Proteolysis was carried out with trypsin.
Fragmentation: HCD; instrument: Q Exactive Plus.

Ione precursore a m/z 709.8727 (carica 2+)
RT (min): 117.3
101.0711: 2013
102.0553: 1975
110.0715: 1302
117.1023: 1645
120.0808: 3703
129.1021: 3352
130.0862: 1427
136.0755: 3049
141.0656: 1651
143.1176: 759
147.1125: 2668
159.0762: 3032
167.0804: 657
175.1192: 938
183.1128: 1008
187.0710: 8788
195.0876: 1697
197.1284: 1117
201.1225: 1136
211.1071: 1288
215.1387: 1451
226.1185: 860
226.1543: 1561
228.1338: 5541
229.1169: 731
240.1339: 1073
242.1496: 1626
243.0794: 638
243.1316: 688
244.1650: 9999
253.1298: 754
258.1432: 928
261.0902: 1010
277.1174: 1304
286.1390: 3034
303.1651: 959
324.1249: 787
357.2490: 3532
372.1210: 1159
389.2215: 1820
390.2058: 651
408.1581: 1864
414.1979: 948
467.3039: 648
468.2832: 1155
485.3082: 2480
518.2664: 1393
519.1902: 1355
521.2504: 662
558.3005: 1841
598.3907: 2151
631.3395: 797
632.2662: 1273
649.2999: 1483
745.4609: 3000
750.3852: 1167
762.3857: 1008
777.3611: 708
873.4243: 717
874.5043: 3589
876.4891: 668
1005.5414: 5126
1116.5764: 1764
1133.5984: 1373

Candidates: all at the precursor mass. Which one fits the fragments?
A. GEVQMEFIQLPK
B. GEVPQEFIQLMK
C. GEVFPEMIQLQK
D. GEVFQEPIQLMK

Choice A, GEVQMEFIQLPK. Number of matched b and y ions: 12 for A, 4 for B, 4 for C and 4 for D.

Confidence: 0.99
Peak assignments:
immonium Q: 101.0711
immonium E: 102.0553
immonium F: 120.0808
y1-H2O: 129.1021
y1-NH3: 130.0862
y1: 147.1125
a2: 159.0762
b2: 187.0710
int EV-CO: 201.1225
int EV-H2O: 211.1071
y2-H2O: 226.1543
int VQ: 228.1338
int EV: 229.1169
int IQ: 242.1496
int ME-H2O: 243.0794
y2: 244.1650
a3: 258.1432
int ME: 261.0902
int EF: 277.1174
b3: 286.1390
y3: 357.2490
int MEF: 408.1581
b4: 414.1979
y4-NH3: 468.2832
y4: 485.3082
y9-H2O++: 558.3005
y5: 598.3907
y6: 745.4609
y7: 874.5043
y8: 1005.5414
y9-NH3: 1116.5764
y9: 1133.5984